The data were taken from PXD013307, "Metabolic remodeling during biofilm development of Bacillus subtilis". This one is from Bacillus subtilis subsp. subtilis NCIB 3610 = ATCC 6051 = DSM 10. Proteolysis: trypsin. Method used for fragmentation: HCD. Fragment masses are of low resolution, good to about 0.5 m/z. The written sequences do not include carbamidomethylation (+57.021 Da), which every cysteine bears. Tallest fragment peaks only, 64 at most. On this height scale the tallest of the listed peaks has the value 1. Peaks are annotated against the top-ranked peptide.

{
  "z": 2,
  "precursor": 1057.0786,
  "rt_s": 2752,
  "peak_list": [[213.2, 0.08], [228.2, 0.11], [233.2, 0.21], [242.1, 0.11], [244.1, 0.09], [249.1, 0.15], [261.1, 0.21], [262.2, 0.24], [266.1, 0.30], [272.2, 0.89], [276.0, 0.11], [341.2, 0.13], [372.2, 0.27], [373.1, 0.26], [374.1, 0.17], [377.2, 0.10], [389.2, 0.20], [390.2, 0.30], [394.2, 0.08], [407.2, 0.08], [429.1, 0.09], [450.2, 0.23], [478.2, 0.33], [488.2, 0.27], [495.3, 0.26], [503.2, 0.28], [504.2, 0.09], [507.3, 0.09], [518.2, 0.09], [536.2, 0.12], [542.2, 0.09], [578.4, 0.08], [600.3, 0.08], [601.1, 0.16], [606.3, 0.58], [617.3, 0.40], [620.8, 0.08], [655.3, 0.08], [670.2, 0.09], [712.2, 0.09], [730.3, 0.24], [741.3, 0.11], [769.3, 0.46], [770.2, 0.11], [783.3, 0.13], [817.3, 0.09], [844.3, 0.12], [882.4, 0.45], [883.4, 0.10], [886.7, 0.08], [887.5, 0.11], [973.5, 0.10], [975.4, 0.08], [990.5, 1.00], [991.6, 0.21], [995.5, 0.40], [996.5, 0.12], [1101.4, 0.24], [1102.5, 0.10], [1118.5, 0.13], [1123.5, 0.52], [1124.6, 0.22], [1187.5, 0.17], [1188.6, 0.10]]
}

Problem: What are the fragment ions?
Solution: y2 at 262.2 | y3 at 390.2 | y4 at 503.2 | y5 at 617.3 | y6 at 730.3 | y8 at 990.5 | y9 at 1118.5 | b2 at 213.2 | b3 at 341.2 | b4 at 478.2 | b5 at 606.3 | b6 at 769.3 | b7 at 882.4 | b8 at 995.5 | b9 at 1123.5 | y2-H2O at 244.1 | y3-H2O at 372.2 | y5-NH3 at 600.3 | y8-NH3 at 973.5 | a4 at 450.2 | a5 at 578.4 | a6 at 741.3 | y4 13C at 504.2 | b6 13C at 770.2 | b7 13C at 883.4 | y8 13C at 991.6 | b8 13C at 996.5 | b9 13C at 1124.6

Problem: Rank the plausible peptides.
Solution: VLQHQYLLQPYLNIQDK 99%

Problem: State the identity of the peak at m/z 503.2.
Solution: At m/z 503.2: y4, corresponding to the last 4 residues (IQDK), charge 1+.

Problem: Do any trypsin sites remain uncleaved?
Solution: Count: 0.